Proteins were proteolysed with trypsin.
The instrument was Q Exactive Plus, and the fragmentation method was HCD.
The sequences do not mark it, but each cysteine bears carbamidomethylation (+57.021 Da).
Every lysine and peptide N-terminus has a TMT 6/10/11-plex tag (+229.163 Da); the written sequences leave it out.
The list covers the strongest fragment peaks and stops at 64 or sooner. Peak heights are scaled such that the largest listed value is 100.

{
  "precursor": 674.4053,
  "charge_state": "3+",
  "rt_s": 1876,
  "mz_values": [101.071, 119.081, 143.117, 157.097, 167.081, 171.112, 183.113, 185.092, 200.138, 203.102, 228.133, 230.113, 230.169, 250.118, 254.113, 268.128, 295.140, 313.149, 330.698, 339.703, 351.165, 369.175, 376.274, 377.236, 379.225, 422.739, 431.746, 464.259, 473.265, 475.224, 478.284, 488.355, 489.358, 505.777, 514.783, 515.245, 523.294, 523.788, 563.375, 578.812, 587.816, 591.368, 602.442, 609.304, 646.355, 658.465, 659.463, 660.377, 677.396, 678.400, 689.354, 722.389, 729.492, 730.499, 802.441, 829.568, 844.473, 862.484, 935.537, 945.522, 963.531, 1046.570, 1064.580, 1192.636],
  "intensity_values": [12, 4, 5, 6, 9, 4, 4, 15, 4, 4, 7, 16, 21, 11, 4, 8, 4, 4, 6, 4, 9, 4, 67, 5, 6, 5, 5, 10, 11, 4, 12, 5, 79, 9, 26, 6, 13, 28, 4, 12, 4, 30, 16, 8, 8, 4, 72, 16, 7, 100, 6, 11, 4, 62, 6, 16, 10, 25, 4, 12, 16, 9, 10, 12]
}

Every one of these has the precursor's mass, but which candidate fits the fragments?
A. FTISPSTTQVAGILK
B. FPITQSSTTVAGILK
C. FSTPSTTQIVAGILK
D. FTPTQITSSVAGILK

Candidate A.

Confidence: firm
Peak assignments:
376.274  y1
489.358  y2
602.442  y3
659.463  y4
730.499  y5
829.568  y6
377.236  b1
478.284  b2
591.368  b3
678.400  b4
862.484  b6
963.531  b7
1064.580  b8
1192.636  b9
844.473  b6-H2O
945.522  b7-H2O
1046.570  b8-H2O
563.375  a3
935.537  a7
143.117  VA-CO internal
157.097  SP-CO internal
167.081  SP-H2O internal
171.112  VA internal
185.092  SP internal
200.138  QV-CO internal
203.102  TT internal
228.133  QV internal
230.113  TQ internal
515.245  PSTTQ internal
101.071  Q immonium
230.169  intact tag